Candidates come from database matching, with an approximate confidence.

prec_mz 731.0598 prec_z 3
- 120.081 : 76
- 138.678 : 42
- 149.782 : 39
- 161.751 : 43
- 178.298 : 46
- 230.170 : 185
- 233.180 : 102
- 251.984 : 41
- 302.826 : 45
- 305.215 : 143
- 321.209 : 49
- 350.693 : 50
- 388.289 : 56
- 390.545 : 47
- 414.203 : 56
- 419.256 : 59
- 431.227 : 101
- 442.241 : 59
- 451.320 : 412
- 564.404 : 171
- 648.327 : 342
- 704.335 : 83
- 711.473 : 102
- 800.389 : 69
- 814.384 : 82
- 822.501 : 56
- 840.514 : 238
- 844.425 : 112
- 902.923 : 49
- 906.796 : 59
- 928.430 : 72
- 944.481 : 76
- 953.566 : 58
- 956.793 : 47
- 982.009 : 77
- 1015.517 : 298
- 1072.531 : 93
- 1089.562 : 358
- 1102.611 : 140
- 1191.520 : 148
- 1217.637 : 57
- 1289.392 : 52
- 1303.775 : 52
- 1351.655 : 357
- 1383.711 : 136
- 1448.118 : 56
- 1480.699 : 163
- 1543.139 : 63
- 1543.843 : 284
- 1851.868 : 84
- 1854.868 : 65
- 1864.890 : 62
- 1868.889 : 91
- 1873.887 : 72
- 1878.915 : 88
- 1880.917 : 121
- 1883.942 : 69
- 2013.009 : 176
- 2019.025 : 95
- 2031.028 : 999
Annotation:
  120.081 Imm-F
  305.215 whole tag
  419.256 b1
  431.227 b5^2
  442.241 internal-DGRI
  451.320 y1
  564.404 y2
  648.327 b3
  711.473 y3
  814.384 b11^2
  822.501 y4-H2O
  840.514 y4
  844.425 b5-NH3
  1072.531 b7-NH3
  1089.562 b7
  1102.611 y6
  1217.637 y7
  1351.655 b9
  1480.699 b10
  1543.843 y10
Candidates, best first:
1. [+304.2071]-NNDGRIDFDEFLK[+304.2071] - 0.99
Theoretical neutral mass: 2190.1566 Da | Mass error: +0.4 ppm | Explained intensity: 45% | Bond coverage: 9 of 12 | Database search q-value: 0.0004 | Species: Mus musculus | Neutral mass: 2190.158 Da | Residues whose order the peaks leave open: N2-D3, G4-R5, F8-D9

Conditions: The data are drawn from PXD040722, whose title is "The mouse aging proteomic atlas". Sampled organism(s): Mus musculus. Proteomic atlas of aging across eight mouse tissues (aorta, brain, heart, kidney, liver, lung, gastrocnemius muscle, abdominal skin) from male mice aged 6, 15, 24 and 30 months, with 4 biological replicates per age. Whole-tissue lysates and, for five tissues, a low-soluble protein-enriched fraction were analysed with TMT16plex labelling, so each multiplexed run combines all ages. Sample conditions: strain: C57BL/6J; genotype: wild type; mixed in run: ages 6, 15, 24 and 30 months. Digestion protease: trypsin. The data come from Orbitrap Fusion Lumos.